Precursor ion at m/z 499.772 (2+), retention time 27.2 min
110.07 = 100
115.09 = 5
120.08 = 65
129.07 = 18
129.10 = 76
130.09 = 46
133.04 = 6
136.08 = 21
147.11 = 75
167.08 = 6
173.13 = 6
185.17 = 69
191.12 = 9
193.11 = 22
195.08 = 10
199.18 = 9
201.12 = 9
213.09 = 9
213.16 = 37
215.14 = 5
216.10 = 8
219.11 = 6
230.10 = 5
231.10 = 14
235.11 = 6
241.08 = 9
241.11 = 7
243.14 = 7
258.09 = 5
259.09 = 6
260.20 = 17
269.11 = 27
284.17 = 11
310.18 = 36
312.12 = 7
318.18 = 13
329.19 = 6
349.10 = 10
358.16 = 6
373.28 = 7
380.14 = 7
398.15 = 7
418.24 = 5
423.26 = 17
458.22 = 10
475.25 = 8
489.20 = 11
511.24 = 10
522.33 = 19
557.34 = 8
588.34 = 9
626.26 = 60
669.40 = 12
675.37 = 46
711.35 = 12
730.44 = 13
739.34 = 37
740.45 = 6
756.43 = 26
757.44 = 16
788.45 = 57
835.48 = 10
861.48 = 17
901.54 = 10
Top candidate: HMELDIIK (98%)
Mods: none | Formula: C44H75N11O13S | Calculated monoisotopic mass: 997.5267 Da | Explained intensity: 43% | Observed mass: 997.529 Da
Assignments:
110.07 = 100 "imm. H"
115.09 = 5 "unassigned"
120.08 = 65 "unassigned"
129.07 = 18 "unassigned"
129.10 = 76 "y1-H2O"
130.09 = 46 "y1-NH3"
133.04 = 6 "unassigned"
136.08 = 21 "unassigned"
147.11 = 75 "y1"
167.08 = 6 "unassigned"
173.13 = 6 "unassigned"
185.17 = 69 "unassigned"
191.12 = 9 "unassigned"
193.11 = 22 "unassigned"
195.08 = 10 "unassigned"
199.18 = 9 "unassigned"
201.12 = 9 "unassigned"
213.09 = 9 "unassigned"
213.16 = 37 "unassigned"
215.14 = 5 "unassigned"
216.10 = 8 "unassigned"
219.11 = 6 "unassigned"
230.10 = 5 "unassigned"
231.10 = 14 "unassigned"
235.11 = 6 "unassigned"
241.08 = 9 "unassigned"
241.11 = 7 "a2"
243.14 = 7 "unassigned"
258.09 = 5 "unassigned"
259.09 = 6 "unassigned"
260.20 = 17 "y2"
269.11 = 27 "b2"
284.17 = 11 "unassigned"
310.18 = 36 "unassigned"
312.12 = 7 "unassigned"
318.18 = 13 "unassigned"
329.19 = 6 "unassigned"
349.10 = 10 "unassigned"
358.16 = 6 "internal-ELD"
373.28 = 7 "y3"
380.14 = 7 "b3-H2O"
398.15 = 7 "b3"
418.24 = 5 "unassigned"
423.26 = 17 "unassigned"
458.22 = 10 "unassigned"
475.25 = 8 "unassigned"
489.20 = 11 "internal-MELD"
511.24 = 10 "b4"
522.33 = 19 "unassigned"
557.34 = 8 "unassigned"
588.34 = 9 "unassigned"
626.26 = 60 "b5"
669.40 = 12 "unassigned"
675.37 = 46 "unassigned"
711.35 = 12 "a6"
730.44 = 13 "y6"
739.34 = 37 "b6"
740.45 = 6 "unassigned"
756.43 = 26 "unassigned"
757.44 = 16 "unassigned"
788.45 = 57 "unassigned"
835.48 = 10 "unassigned"
861.48 = 17 "y7"
901.54 = 10 "unassigned"

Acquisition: Conditions of this sample: organism: Plasmodium falciparum; strain: NF54; extract: streptavidin pull-down of biotinylated proteins; method: nanoLC-MS/MS Orbitrap Exploris 480 DDA positive mode. enzyme=trypsin. MS/MS fragmentation: HCD.